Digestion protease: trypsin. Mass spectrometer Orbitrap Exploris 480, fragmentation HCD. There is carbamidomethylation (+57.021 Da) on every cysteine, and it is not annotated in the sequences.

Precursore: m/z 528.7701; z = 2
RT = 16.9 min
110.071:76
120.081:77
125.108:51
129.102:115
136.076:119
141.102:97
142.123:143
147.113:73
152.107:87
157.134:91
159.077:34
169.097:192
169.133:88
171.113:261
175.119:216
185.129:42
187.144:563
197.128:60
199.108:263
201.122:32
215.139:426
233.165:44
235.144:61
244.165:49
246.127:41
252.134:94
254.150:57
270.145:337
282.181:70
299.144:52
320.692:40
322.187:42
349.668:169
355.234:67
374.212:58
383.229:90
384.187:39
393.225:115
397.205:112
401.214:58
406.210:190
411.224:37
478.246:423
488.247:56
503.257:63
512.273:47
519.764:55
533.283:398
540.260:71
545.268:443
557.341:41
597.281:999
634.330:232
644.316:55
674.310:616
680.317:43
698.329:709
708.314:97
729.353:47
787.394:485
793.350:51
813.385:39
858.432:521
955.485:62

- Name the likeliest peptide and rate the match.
  TPALEGSPQ(+0.98)R (fairly confident, 95%)

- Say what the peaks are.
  {"a2": 171.113, "y1": 175.119, "b2": 199.108, "b3-H2O": 252.134, "b3": 270.145, "PAL internal": 282.181, "a4": 355.234, "b4": 383.229, "y3-NH3": 384.187, "y3": 401.214, "PALE internal": 411.224, "y9++": 478.246, "y4": 488.247, "b5": 512.273, "p-H2O++": 519.764, "y5": 545.268, "y6": 674.310, "y7": 787.394, "y8": 858.432, "y9": 955.485}

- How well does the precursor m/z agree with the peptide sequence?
  The m/z calculates to 528.7696, so the error is +0.9 ppm.

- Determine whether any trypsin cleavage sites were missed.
  None were missed.

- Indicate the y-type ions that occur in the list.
  y1, y3, y4, y5, y6, y7, y8 and y9.

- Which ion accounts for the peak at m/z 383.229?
  The peak at m/z 383.229 belongs to b4, i.e. the first 4 residues (TPAL), charge 1+.